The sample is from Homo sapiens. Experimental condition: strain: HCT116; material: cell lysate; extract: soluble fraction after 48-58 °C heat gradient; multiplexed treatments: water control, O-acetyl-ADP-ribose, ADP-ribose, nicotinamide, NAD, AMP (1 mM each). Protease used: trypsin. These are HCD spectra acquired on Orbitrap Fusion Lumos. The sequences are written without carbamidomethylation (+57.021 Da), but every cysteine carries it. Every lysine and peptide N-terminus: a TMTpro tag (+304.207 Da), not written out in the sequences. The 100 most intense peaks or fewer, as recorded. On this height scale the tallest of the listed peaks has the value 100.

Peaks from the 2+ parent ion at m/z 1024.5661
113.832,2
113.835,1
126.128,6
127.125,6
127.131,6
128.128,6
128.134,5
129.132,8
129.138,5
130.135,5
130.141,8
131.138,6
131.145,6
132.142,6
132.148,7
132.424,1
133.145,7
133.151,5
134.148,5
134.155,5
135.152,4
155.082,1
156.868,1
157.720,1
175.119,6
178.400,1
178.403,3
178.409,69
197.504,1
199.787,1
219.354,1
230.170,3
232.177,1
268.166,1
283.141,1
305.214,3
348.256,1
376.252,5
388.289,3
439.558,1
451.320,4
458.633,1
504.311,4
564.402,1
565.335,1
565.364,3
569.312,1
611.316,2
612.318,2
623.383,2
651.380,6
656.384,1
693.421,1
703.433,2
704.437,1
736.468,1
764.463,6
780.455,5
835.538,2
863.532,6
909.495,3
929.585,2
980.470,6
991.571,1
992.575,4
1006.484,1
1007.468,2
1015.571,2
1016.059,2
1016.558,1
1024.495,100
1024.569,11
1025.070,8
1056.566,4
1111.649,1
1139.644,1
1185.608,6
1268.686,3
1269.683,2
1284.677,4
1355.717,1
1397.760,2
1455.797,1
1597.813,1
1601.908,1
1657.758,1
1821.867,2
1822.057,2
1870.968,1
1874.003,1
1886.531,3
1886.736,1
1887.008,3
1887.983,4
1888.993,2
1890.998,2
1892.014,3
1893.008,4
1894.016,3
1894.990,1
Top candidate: AQFLVEFESQNK (prob. 0.99)
Mods: only the fixed ones | Formula: C81[13C]14H148N18[15N]4O27 | Calculated mass: 2047.1235 Da | Precursor mass error: -2.9 ppm | Matched intensity: 45% | Backbone bonds with an ion: 11 of 11 | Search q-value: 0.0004 | Source protein: DNA excision repair protein ERCC-6-like (ERCC6L, Q2NKX8) | Organism: Homo sapiens | Precursor neutral mass: 2047.118 Da | Order not shown by the fragments: none
Assignments: 126.128 is reporter, 127.125 is reporter, 127.131 is reporter, 128.128 is reporter, 128.134 is reporter, 129.132 is reporter, 129.138 is reporter, 130.135 is reporter, 130.141 is reporter, 131.138 is reporter, 131.145 is reporter, 132.142 is reporter, 132.148 is reporter, 133.145 is reporter, 133.151 is reporter, 134.148 is reporter, 134.155 is reporter, 135.152 is reporter, 305.214 is cleaved tag, 348.256 is a1, 376.252 is b1, 451.320 is y1, 504.311 is b2, 565.364 is y2, 623.383 is a3, 651.380 is b3, 693.421 is y3, 736.468 is a4, 764.463 is b4, 780.455 is y4, 835.538 is a5, 863.532 is b5, 909.495 is y5, 992.575 is b6, 1015.571 is prec-H2O^2, 1016.059 is prec-NH3^2, 1016.558 is prec-NH3^2 iso1, 1024.569 is prec^2, 1025.070 is prec^2 iso1, 1056.566 is y6, 1111.649 is a7, 1139.644 is b7, 1185.608 is y7, 1268.686 is b8, 1269.683 is b8 iso1, 1284.677 is y8, 1355.717 is b9, 1397.760 is y9, 1597.813 is b11